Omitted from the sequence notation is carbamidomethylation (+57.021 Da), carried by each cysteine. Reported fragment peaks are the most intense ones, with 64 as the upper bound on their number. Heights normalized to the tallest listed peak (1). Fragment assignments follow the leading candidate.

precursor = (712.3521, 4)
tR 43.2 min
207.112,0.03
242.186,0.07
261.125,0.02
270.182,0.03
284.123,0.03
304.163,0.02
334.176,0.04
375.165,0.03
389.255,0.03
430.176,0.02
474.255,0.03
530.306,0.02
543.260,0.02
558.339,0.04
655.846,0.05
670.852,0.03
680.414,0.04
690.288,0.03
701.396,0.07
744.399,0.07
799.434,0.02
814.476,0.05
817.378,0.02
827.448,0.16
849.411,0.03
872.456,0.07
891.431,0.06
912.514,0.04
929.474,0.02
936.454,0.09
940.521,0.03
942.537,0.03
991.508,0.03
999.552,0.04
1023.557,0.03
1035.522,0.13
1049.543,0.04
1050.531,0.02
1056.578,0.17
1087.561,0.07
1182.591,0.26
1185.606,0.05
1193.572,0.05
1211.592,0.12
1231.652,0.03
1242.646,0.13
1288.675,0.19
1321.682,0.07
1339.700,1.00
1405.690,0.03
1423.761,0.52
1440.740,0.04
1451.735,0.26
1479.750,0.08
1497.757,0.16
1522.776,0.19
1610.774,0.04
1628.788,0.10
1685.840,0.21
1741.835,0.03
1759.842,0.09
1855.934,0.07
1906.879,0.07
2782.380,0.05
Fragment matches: {"474.255": "y4", "701.396": "y6 +AR", "814.476": "y7 +I", "942.537": "y9 +GA", "999.552": "y10 +G", "1056.578": "y11 +G", "1185.606": "y12 +E", "1242.646": "y13 +G", "1339.700": "y14 +P", "1440.740": "y15 +T", "1497.757": "y16 +G", "1628.788": "y17 +M", "1759.842": "y18 +M", "1906.879": "y19 +M[+15.9949]", "270.182": "b3 +VGL", "680.414": "b7", "827.448": "b8 +M[+15.9949]", "940.521": "b9 +I", "1087.561": "b10 +M[+15.9949]", "1321.682": "y14-H2O", "1479.750": "y16-H2O", "1610.774": "y17-H2O", "1741.835": "y18-H2O", "1023.557": "b10-CH4SO", "242.186": "a3", "261.125": "int M[+15.9949]I", "284.123": "int PGE", "430.176": "int PGQM[+15.9949]", "543.260": "int PGQM[+15.9949]I"}
Candidate sequences:
1) VGLKPGQM[+15.9949]IM[+15.9949]MMGTPGEGGGAIARPTEK [90%]
Modified residues: oxidation on M8 and oxidation on M10
Chemical formula: C119H204N34O38S4
Calculated mass: 2845.3959 Da
Precursor mass error: -5.8 ppm
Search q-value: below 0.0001
Protein match: Ubiquitin carboxyl-terminal hydrolase (SMACR_06800, A0A8S8ZPZ3)
Residues: 61-88

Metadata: Species of origin: Sordaria macrospora. Sample conditions: strain: R19027 (wild type); genotype: wild type; genome: PRJNA391581; material: mycelium; time: 7 days; medium: BMM liquid medium; method: trypsin digestion, pH 8. Proteins were digested with trypsin.